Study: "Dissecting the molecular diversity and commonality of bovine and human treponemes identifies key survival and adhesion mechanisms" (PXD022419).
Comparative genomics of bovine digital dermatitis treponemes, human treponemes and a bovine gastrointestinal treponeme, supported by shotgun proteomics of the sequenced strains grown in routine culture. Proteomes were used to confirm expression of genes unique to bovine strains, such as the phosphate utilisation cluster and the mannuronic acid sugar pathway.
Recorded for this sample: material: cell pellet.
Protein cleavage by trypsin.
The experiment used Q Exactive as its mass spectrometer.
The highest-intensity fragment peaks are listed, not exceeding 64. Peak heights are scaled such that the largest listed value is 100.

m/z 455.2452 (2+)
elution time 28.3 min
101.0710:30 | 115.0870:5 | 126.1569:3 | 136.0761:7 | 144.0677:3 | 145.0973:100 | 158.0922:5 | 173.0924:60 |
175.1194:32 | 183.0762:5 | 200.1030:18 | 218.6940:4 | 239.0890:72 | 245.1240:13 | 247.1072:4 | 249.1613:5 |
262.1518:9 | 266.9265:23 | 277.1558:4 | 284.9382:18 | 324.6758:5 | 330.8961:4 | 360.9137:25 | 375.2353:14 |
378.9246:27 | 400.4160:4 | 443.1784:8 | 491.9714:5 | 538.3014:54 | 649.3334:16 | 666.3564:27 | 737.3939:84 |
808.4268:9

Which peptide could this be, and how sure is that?
TAAQYLSR - 0.99

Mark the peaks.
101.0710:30 [Q immonium] | 115.0870:5 [?] | 126.1569:3 [?] | 136.0761:7 [Y immonium] | 144.0677:3 [?] | 145.0973:100 [a2] | 158.0922:5 [y1-17] | 173.0924:60 [b2] |
175.1194:32 [y1] | 183.0762:5 [?] | 200.1030:18 [int. AQ] | 218.6940:4 [?] | 239.0890:72 [?] | 245.1240:13 [y2-17] | 247.1072:4 [?] | 249.1613:5 [int. YL-28] |
262.1518:9 [y2] | 266.9265:23 [?] | 277.1558:4 [int. YL] | 284.9382:18 [?] | 324.6758:5 [y5-18(2+)] | 330.8961:4 [?] | 360.9137:25 [?] | 375.2353:14 [y3] |
378.9246:27 [?] | 400.4160:4 [?] | 443.1784:8 [?] | 491.9714:5 [?] | 538.3014:54 [y4] | 649.3334:16 [y5-17] | 666.3564:27 [y5] | 737.3939:84 [y6] |
808.4268:9 [y7]

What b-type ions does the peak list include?
b2.